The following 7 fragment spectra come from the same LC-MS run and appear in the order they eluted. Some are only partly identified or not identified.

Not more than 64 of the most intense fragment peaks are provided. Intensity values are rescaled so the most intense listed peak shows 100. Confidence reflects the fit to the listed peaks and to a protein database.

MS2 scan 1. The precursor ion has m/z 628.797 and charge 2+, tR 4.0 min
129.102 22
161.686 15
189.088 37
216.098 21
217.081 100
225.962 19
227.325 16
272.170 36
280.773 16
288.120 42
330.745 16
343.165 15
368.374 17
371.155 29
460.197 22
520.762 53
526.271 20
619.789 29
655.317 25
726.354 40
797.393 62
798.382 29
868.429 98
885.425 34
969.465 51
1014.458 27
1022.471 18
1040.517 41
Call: SEATAAAEH[Carbamidomethyl]QGK (moderate, 70%)
Assignments:
526.271	y4+
655.317	y5+
726.354	y6+
797.393	y7+
868.429	y8+
969.465	y9+
1040.517	y10+
520.762	y10++
217.081	b2+
288.120	b3+
460.197	b5+
129.102	y1-H2O+
371.155	b4-H2O+
189.088	a2+
619.789	parent-H2O++

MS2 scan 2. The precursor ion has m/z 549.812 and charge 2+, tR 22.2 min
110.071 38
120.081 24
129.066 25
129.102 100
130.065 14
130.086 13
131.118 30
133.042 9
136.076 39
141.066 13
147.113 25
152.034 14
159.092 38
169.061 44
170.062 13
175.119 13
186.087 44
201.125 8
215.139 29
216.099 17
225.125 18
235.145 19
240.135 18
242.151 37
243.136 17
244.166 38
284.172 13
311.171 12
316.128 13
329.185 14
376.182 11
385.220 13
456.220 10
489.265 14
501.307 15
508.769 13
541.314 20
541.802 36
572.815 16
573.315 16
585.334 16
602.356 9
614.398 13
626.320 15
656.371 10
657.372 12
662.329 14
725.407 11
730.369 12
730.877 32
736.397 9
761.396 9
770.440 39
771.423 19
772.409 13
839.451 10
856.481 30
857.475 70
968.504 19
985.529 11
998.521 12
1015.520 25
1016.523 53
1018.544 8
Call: LQSPALINDK (very strong, 99%)
PTMs: none
Order not shown by the fragments: P4-A5, N8-D9
Assignments:
147.113	y1+
376.182	y3+
489.265	y4+
602.356	y5+
770.440	y7+
857.475	y8+
985.529	y9+
242.151	b2+
329.185	b3+
129.102	y1-H2O+
130.086	y1-NH3+
968.504	y9-NH3+
225.125	b2-NH3+
311.171	b3-H2O+

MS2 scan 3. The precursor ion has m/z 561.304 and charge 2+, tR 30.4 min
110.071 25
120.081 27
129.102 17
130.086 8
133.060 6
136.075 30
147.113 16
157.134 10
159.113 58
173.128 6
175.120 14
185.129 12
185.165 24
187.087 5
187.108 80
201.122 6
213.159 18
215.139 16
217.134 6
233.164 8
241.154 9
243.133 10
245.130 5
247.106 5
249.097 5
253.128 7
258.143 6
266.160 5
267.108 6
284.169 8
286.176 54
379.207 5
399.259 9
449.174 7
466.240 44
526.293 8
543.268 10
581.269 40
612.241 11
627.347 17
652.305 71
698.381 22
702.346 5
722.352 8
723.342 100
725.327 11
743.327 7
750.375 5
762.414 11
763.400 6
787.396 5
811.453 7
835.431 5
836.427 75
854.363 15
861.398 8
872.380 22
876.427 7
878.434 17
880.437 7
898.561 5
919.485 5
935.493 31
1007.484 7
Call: SVVLAAN[Deamidated]SFGR (very strong, 99%)
PTMs: deamidation on N7
Order not shown by the fragments: S1-V2, F9-G10
Assignments:
175.120	y1+
379.207	y3+
466.240	y4+
581.269	y5+
652.305	y6+
723.342	y7+
836.427	y8+
935.493	y9+
187.108	b2+
286.176	b3+
399.259	b4+
159.113	a2+
157.134	int(LA-CO)
185.129	int(LA)
185.165	int(VL-CO)
213.159	int(VL)
120.081	imm. F

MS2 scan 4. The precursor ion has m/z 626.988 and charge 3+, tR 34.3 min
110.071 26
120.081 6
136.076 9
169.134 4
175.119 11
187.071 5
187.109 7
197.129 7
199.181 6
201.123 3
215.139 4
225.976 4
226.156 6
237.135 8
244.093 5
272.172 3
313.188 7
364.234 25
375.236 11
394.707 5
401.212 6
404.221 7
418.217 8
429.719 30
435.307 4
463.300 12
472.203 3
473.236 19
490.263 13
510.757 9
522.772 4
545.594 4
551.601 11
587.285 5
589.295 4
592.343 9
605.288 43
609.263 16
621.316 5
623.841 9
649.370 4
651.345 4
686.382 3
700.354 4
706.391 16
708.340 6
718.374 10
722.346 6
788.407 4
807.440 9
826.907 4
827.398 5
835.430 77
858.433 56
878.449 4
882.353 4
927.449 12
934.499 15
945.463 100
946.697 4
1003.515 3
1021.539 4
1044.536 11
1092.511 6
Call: ILHVEGGEVSGT[Dehydrated]IDDSIR (strong, 85%)
PTMs: dehydration on T12
Order not shown by the fragments: S16-I17
Assignments:
175.119	y1+
375.236	y3+
490.263	y4+
605.288	y5+
718.374	y6+
401.212	y7++
858.433	y8+
429.719	y8++
945.463	y9+
473.236	y9++
1044.536	y10+
522.772	y10++
587.285	y11++
826.907	y16++
551.601	y16+++
589.295	y17+++
364.234	b3+
463.300	b4+
592.343	b5+
649.370	b6+
706.391	b7+
835.430	b8+
418.217	b8++
934.499	b9+
1021.539	b10+
700.354	y6-H2O+
927.449	y9-H2O+
1003.515	b10-H2O+
199.181	a2+
435.307	a4+
807.440	a8+
621.316	parent-NH3+++
169.134	int(T[Dehydrated]I-CO)
187.071	int(EG)
187.109	int(VS)
197.129	int(T[Dehydrated]I)
201.123	int(SI)
237.135	int(HV)
244.093	int(EGG)
110.071	imm. H

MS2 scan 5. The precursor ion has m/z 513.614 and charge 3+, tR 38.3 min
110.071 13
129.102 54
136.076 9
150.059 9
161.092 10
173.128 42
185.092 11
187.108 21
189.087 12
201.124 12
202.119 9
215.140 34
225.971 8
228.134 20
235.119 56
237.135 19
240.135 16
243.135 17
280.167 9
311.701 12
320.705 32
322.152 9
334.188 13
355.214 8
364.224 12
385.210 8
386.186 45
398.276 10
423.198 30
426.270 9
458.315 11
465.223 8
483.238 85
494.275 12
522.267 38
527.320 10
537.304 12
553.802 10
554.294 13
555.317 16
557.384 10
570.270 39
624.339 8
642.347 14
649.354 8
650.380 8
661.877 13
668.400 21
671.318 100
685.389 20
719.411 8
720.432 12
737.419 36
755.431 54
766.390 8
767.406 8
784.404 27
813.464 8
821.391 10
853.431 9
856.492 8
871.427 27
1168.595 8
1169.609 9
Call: LEKPSISLTSPHVM (very strong, 99%)
PTMs: none
Peptide ends: one end was not made by the enzyme
Order not shown by the fragments: L1-E2, P4-S5, H12-V13
Assignments:
150.059	y1+
386.186	y3+
483.238	y4+
570.270	y5+
671.318	y6+
784.404	y7+
871.427	y8+
1168.595	y11+
243.135	b2+
555.317	b5+
668.400	b6+
755.431	b7+
766.390	y7-H2O+
853.431	y8-H2O+
537.304	b5-H2O+
650.380	b6-H2O+
737.419	b7-H2O+
215.140	a2+
527.320	a5+
161.092	int(TS-CO)
173.128	int(SI-CO)
185.092	int(PS)
189.087	int(TS)
201.124	int(SI)
235.119	int(PH)
237.135	int(HV)
322.152	int(SPH)
334.188	int(PHV)
385.210	int(PSIS)
423.198	int(TSPH)
426.270	int(KPSI)
110.071	imm. H
1169.609	y11+ 13C

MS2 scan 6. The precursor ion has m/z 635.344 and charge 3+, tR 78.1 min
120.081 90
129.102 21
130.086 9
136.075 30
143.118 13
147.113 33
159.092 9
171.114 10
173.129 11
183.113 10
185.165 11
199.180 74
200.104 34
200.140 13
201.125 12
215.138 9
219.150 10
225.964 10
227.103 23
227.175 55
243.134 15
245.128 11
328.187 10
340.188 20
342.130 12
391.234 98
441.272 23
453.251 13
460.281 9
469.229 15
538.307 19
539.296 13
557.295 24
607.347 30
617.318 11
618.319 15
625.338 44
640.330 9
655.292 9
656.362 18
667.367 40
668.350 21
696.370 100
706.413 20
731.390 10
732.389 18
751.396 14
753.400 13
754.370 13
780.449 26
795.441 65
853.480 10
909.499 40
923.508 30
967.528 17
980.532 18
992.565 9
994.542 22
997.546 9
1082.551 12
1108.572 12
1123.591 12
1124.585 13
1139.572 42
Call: LLVDPELEAQVASFPFK isolated at M+1 (very strong, 99%)
PTMs: none
Order not shown by the fragments: V3-D4, P5-E6, P15-F16
Assignments:
147.113	y1+
391.234	y3+
538.307	y4+
625.338	y5+
696.370	y6+
795.441	y7+
923.508	y8+
994.542	y9+
1123.591	y10+
227.175	b2+
441.272	b4+
667.367	b6+
780.449	b7+
909.499	b8+
980.532	b9+
1108.572	b10+
129.102	y1-H2O+
130.086	y1-NH3+
453.251	y8-H2O++
199.180	a2+
143.118	int(VA-CO)
171.114	int(VA)
200.104	int(AQ)
215.138	int(EL-CO)
227.103	int(PE)
243.134	int(EL)
245.128	int(FP)
328.187	int(LVD)
340.188	int(PEL)
342.130	int(DPE)
469.229	int(PELE)
120.081	imm. F
1124.585	y10+ 13C

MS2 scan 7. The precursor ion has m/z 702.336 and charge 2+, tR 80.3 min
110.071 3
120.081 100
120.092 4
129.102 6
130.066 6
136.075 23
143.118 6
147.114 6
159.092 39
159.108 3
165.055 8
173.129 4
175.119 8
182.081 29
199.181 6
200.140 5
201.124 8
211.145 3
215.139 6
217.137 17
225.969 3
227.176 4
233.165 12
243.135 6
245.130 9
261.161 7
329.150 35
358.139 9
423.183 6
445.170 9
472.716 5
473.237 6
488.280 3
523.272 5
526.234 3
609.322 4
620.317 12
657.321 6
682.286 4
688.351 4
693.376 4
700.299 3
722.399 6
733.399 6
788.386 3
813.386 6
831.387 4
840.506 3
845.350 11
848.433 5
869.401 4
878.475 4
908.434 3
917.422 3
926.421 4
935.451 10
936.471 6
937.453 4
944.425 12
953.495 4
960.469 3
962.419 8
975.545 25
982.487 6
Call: MLSSPMESVLFY (moderate, 65%)
Assignments:
182.081	y1+
329.150	y2+
245.130	b2+
962.419	b9+
845.350	b8-H2O+
944.425	b9-H2O+
217.137	a2+
173.129	int(LS-CO)
201.124	int(LS)
233.165	int(LF-CO)
261.161	int(LF)
120.081	imm. F
136.075	imm. Y

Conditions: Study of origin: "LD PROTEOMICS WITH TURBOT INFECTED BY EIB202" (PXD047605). Species sampled: Scophthalmus maximus. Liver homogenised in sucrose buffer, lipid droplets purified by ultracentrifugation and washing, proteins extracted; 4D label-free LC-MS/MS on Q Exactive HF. Conditions of this sample: material: liver lipid droplets; time: 48 hours post-injection; treatment: PBS injection (control). Enzyme: trypsin. MS instrument: Q Exactive HF | fragmentation: HCD.